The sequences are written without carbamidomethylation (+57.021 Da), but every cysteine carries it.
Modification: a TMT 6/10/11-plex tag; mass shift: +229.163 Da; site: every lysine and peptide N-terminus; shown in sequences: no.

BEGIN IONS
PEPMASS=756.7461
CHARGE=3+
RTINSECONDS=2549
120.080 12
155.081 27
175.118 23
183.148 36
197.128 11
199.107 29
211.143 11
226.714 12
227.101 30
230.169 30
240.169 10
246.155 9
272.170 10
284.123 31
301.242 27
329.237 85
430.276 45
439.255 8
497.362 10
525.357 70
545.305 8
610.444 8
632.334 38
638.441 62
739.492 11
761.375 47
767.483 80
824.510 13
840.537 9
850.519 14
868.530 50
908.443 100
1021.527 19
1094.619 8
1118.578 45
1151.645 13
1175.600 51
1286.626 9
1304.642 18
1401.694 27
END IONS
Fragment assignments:
120.080	imm. F
155.081	int(GP)
175.118	y1
183.148	int(PI-CO)
197.128	int(PV)
199.107	int(TP)
211.143	int(PI)
227.101	int(PE)
230.169	intact tag
246.155	y2
284.123	int(PEG)
301.242	a1
329.237	b1
430.276	y4
439.255	int(PVLE)
497.362	a3
525.357	b3
610.444	a4
638.441	b4
739.492	a5
767.483	b5
840.537	a6
850.519	b6-H2O
868.530	b6
1094.619	b8
1151.645	b9
1286.626	y12-NH3
Leading candidate: VPVLETPEGPIFESNAIAR 99%
Modifications: only the fixed ones
Chemical formula: C100[13C]4H167N24[15N]O31
Calculated monoisotopic mass: 2267.2364 Da
Precursor error: -8.8 ppm
Intensity explained: 65%
Bonds covered: 10 of 18
Residues the ladder does not order: P2-V3, P7-E8, P10-N15, A16-I17

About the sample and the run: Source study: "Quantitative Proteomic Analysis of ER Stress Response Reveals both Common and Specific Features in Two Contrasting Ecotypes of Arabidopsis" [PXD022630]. Sample origin: Arabidopsis thaliana. Peptides were produced with trypsin as the protease. Mass spectrometer Q Exactive, fragmentation HCD.